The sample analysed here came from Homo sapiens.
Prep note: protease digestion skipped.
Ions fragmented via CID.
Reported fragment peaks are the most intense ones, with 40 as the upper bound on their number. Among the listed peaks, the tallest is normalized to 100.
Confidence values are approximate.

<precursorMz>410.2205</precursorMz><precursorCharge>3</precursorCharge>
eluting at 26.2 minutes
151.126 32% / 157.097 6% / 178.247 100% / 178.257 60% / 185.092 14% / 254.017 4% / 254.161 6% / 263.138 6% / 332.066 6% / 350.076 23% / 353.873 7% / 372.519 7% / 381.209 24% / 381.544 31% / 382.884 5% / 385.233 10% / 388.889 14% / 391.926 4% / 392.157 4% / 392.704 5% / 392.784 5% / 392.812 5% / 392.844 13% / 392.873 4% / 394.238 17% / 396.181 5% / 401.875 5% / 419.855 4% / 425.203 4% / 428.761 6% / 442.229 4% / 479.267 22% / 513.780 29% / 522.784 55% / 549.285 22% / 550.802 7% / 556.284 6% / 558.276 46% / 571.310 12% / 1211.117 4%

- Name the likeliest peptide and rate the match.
  SPSPRM(ox)PRATL
Probability: 0.99
Next best: none

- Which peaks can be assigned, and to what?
  157.097	a2
185.092	b2
263.138	b5++
381.209	y10+++
381.544	y10+++ isotope
388.889	parent-CH4SO+++
479.267	y8++
513.780	y9-H2O++
522.784	y9++
549.285	b10++
571.310	y10++